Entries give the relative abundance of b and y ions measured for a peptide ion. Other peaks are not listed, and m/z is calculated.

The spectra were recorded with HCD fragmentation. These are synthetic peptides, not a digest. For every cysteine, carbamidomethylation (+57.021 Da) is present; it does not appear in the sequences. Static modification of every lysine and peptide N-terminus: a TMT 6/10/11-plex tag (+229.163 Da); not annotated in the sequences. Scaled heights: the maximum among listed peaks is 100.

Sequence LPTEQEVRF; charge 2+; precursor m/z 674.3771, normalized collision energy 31
(166.086 1) "y1+"|(322.187 2) "y2+"|(343.254 75) "b1+"|(421.256 35) "y3+"|(440.307 2) "b2+"|(503.254 4) "y8++"|(541.355 4) "b3+"|(550.298 1) "y4+"|(591.838 18) "b8++"|(670.397 19) "b4+"
(678.357 15) "y5+"|(798.456 9) "b5+"|(807.400 2) "y6+"|(908.447 3) "y7+"|(927.498 35) "b6+"|(1005.500 100) "y8+"|(1026.567 6) "b7+"

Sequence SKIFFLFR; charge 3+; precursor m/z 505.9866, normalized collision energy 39
(175.119 58) "y1+"|(317.202 5) "b1+"|(322.187 4) "y2+"|(337.734 13) "b2++"|(394.276 21) "b3++"|(435.271 4) "y3+"|(467.810 59) "b4++"|(541.344 100) "b5++"|(582.340 8) "y4+"|(597.886 55) "b6++"
(600.379 5) "y7++"|(671.420 18) "b7++"|(729.408 9) "y5+"|(842.492 5) "y6+"|(934.613 1) "b4+"|(1081.681 1) "b5+"|(1194.765 1) "b6+"

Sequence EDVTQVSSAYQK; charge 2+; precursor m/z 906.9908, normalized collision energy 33
(359.213 23) "b1+"|(376.276 51) "y1+"|(474.240 100) "b2+"|(504.334 25) "y2+"|(573.308 41) "b3+"|(667.398 23) "y3+"|(674.356 33) "b4+"|(738.435 17) "y4+"|(802.414 51) "b5+"|(825.467 24) "y5+"
(901.483 42) "b6+"|(912.499 65) "y6+"|(988.515 11) "b7+"|(1011.567 24) "y7+"|(1075.547 11) "b8+"|(1139.626 18) "y8+"|(1146.584 10) "b9+"|(1240.673 30) "y9+"|(1309.647 12) "b10+"|(1339.742 20) "y10+"
(1437.706 11) "b11+"|(1454.769 9) "y11+"

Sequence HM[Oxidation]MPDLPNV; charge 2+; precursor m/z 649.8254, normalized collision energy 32
(232.129 18) "y2+"|(329.182 100) "y3+"|(367.229 10) "b1+"|(371.683 2) "b4++"|(429.196 76) "b5++"|(442.266 5) "y4+"|(485.738 28) "b6++"|(514.265 12) "b2+"|(534.264 10) "b7++"|(591.286 4) "b8++"
(645.305 32) "b3+"|(654.346 2) "y6+"|(785.386 1) "y7+"|(857.385 56) "b5+"|(970.469 63) "b6+"

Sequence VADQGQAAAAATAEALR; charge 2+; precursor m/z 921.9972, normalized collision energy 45
(175.119 86) "y1+"|(288.203 10) "y2+"|(329.239 77) "b1+"|(400.276 36) "b2+"|(488.283 5) "y4+"|(515.303 100) "b3+"|(559.320 8) "y5+"|(643.361 29) "b4+"|(660.367 4) "y6+"|(700.383 22) "b5+"
(731.405 5) "y7+"|(802.442 6) "y8+"|(828.441 28) "b6+"|(873.479 5) "y9+"|(899.478 19) "b7+"|(944.516 5) "y10+"|(970.516 10) "b8+"|(1015.553 6) "y11+"|(1041.553 8) "b9+"|(1200.633 3) "y13+"
(1328.692 7) "y14+"

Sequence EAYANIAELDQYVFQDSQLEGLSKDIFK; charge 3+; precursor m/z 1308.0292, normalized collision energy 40
(359.213 30) "b1+"|(376.276 23) "y1+"|(430.250 35) "b2+"|(523.344 18) "y2+"|(554.860 2) "y5++"|(593.313 42) "b3+"|(598.376 4) "y6++"|(636.428 21) "y3+"|(654.918 2) "y7++"|(664.350 37) "b4+"
(683.429 9) "y8++"|(747.950 3) "y9++"|(751.455 11) "y4+"|(778.393 100) "b5+"|(804.492 3) "y10++"|(891.477 44) "b6+"|(912.038 7) "y12++"|(962.514 31) "b7+"|(969.551 2) "y13++"|(1091.557 38) "b8+"
(1107.115 2) "y15++"|(1108.713 6) "y5+"|(1195.745 12) "y6+"|(1204.641 8) "b9+"|(1308.829 3) "y7+"|(1319.668 17) "b10+"|(1365.851 10) "y8+"|(1447.727 6) "b11+"|(1494.893 5) "y9+"|(1607.977 3) "y10+"
(1610.790 2) "b12+"|(1709.858 1) "b13+"|(1823.068 1) "y12+"

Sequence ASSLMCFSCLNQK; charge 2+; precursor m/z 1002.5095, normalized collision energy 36
(301.207 57) "b1+"|(376.276 74) "y1+"|(388.239 44) "b2+"|(475.271 90) "b3+"|(504.334 54) "y2+"|(588.355 100) "b4+"|(618.377 72) "y3+"|(719.396 71) "b5+"|(731.461 29) "y4+"|(879.427 53) "b6+"
(891.492 30) "y5+"|(978.524 49) "y6+"|(1026.495 27) "b7+"|(1113.527 26) "b8+"|(1125.592 25) "y7+"|(1273.558 21) "b9+"|(1285.623 37) "y8+"|(1386.642 11) "b10+"|(1416.664 26) "y9+"|(1500.685 12) "b11+"
(1529.748 7) "y10+"|(1616.780 6) "y11+"|(1628.743 5) "b12+"|(1703.812 9) "y12+"

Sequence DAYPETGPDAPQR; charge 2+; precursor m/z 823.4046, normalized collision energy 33
(175.119 9) "y1+"|(345.197 24) "b1+"|(400.230 10) "y3+"|(416.234 27) "b2+"|(471.267 100) "y4+"|(534.259 1) "y10++"|(579.298 43) "b3+"|(683.347 2) "y6+"|(740.369 3) "y7+"|(805.393 6) "b5+"
(841.416 5) "y8+"|(906.441 3) "b6+"|(963.462 2) "b7+"|(1067.512 14) "y10+"|(1175.542 13) "b9+"|(1230.575 2) "y11+"|(1246.579 3) "b10+"|(1301.612 3) "y12+"

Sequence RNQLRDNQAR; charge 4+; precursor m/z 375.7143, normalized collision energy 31
(175.119 58) "y1+"|(193.639 10) "b1++"|(246.156 41) "y2+"|(250.661 10) "b2++"|(299.858 14) "b5+++"|(314.690 28) "b3++"|(338.200 56) "b6+++"|(371.232 17) "b4++"|(374.215 13) "y3+"|(376.214 100) "b7+++"
(380.196 7) "y6++"|(386.271 7) "b1+"|(418.900 15) "b8+++"|(436.738 19) "y7++"|(442.579 10) "b9+++"|(488.258 27) "y4+"|(500.314 7) "b2+"|(500.768 13) "y8++"|(506.796 13) "b6++"|(557.789 14) "y9++"
(563.818 11) "b7++"|(603.284 11) "y5+"

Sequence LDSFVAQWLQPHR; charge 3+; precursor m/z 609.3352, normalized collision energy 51
(175.119 56) "y1+"|(312.178 10) "y2+"|(343.254 24) "b1+"|(409.231 36) "y3+"|(458.281 100) "b2+"|(537.289 7) "y4+"|(545.313 100) "b3+"|(650.373 15) "y5+"|(692.382 77) "b4+"|(791.450 26) "b5+"
(836.453 7) "y6+"|(862.487 9) "b6+"|(964.511 2) "y7+"|(990.546 3) "b7+"|(1035.548 1) "y8+"

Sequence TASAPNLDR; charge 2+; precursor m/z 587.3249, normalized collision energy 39
(175.119 100) "y1+"|(290.146 5) "y2+"|(331.218 19) "b1+"|(402.255 14) "b2+"|(489.287 27) "b3+"|(560.324 60) "b4+"|(614.326 12) "y5+"|(685.363 4) "y6+"|(771.420 20) "b6+"|(772.395 15) "y7+"
(843.432 13) "y8+"|(884.504 3) "b7+"|(999.531 15) "b8+"

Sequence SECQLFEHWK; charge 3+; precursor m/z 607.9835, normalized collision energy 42
(317.202 10) "b1+"|(350.211 19) "y3++"|(376.276 85) "y1+"|(446.245 39) "b2+"|(562.355 100) "y2+"|(606.275 36) "b3+"|(630.798 1) "b8++"|(699.414 20) "y3+"|(734.334 72) "b4+"|(828.457 7) "y4+"
(847.418 31) "b5+"|(975.525 5) "y5+"|(994.487 10) "b6+"|(1123.529 8) "b7+"

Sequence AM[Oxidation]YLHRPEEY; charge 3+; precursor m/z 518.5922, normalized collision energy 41
(182.081 42) "y1+"|(301.207 85) "b1+"|(311.124 2) "y2+"|(415.693 8) "y6++"|(431.228 2) "b5++"|(448.243 100) "b2+"|(509.279 2) "b6++"|(537.219 11) "y4+"|(611.306 42) "b3+"|(622.326 7) "b8++"
(693.320 34) "y5+"|(724.390 10) "b4+"|(830.379 71) "y6+"|(861.449 2) "b5+"|(943.463 13) "y7+"|(1106.526 4) "y8+"

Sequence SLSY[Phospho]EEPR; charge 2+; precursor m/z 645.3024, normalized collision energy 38
(175.119 14) "y1+"|(272.172 100) "y2+"|(317.202 11) "b1+"|(401.214 5) "y3+"|(430.286 9) "b2+"|(517.318 7) "b3+"|(530.257 1) "y4+"|(760.348 4) "b4+"|(860.319 4) "y6+"|(889.391 13) "b5+"
(973.403 3) "y7+"|(1018.433 19) "b6+"